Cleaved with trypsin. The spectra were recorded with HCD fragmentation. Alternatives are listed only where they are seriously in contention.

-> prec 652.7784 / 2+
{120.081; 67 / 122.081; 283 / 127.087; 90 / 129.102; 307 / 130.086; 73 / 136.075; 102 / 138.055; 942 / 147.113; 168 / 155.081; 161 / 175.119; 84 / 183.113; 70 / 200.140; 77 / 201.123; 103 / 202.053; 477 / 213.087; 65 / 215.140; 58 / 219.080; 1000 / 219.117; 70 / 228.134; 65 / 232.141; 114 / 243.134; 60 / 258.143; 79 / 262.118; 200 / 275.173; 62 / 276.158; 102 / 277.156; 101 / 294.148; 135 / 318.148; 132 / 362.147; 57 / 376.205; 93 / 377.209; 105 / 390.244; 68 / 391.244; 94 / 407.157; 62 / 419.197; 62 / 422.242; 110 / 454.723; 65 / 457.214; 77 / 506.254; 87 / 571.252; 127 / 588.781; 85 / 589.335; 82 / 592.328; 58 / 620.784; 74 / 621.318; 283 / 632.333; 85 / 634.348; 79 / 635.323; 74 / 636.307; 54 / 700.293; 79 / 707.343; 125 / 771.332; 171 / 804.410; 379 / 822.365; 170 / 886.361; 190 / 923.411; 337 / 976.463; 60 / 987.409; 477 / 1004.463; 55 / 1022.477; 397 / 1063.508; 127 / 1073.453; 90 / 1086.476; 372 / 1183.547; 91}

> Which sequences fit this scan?
AM[+15.9949]VTDAENYM[+15.9949]K - high, 99%

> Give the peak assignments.
147.113 [y1]; 294.148 [y2]; 457.214 [y3]; 571.252 [y4]; 700.293 [y5]; 771.332 [y6]; 886.361 [y7]; 987.409 [y8]; 1086.476 [y9]; 219.080 [b2]; 318.148 [b3]; 419.197 [b4]; 129.102 [y1-H2O]; 130.086 [y1-NH3]; 822.365 [y7-CH4SO]; 923.411 [y8-CH4SO]; 1022.477 [y9-CH4SO]; 155.081 [b2-CH4SO]; 407.157 [internal-ENY]; 136.075 [immonium Y]